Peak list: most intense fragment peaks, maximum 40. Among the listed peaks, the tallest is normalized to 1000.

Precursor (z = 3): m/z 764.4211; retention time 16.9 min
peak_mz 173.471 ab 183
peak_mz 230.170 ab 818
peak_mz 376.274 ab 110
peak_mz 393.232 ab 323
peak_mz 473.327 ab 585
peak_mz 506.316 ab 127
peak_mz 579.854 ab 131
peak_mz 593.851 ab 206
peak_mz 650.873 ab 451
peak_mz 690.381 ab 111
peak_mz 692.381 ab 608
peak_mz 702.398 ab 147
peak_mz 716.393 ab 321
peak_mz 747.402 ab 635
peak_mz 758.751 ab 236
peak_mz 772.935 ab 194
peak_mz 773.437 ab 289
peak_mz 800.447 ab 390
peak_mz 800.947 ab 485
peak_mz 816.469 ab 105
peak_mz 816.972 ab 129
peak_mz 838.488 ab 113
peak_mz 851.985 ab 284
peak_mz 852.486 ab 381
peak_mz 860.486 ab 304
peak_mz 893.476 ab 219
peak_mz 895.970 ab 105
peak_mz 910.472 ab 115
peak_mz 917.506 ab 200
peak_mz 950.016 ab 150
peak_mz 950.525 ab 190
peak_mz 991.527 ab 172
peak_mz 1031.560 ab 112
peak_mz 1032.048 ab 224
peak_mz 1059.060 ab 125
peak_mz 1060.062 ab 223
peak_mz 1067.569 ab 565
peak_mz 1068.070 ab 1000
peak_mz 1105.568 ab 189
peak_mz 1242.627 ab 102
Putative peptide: [TMT6plex]-YIADK[TMT6plex]HNMLGGC[Carbamidomethyl]PK[TMT6plex]
Match confidence: 0.99
Mods: a TMT 6/10/11-plex tag on the N-terminus, a TMT 6/10/11-plex tag on K5, carbamidomethylation on C12 and a TMT 6/10/11-plex tag on K14 | Theoretical neutral mass: 2290.2535 Da | Error: -5.2 ppm | Intensity explained: 64% | Bond coverage: 11 of 13 | Source protein: Glutathione S-transferase class-mu 26 kDa isozyme (P08515) | Residues: 74-87 | Protein's organism: Schistosoma japonicum | Observed mass: 2290.241 Da | Stretches of unproven order: A3-D4, G11-C12
Assigned peaks:
cleaved tag 230.17
y1 376.27
b1 393.23
y2 473.33
b2 506.32
b6 2+ 593.85
b7 2+ 650.87
y4 690.38
b4 692.38
b8 2+ 716.39
y5 747.40
parent-NH3 3+ 758.75
b9 2+ 772.94
b9 2+ M+1 773.44
y10 2+ 800.45
y10 2+ M+1 800.95
y6 860.49
y12 2+ 893.48
y13 2+ 950.02
y13 2+ M+1 950.53
y7 991.53
y8 1105.57
y9 1242.63

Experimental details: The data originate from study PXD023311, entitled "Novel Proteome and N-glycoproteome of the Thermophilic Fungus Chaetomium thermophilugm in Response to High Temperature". The sample comes from Thermochaetoides thermophila. Conditions of this sample: strain: CGMCC 3.17990; material: mycelium; medium: CCM medium; time: 3 days growth; temperature: 30, 50 and 55 °C mixed in one TMT set; fraction: 3. For digestion, trypsin was used. MS2 spectra: HCD, acquired on Q Exactive Plus.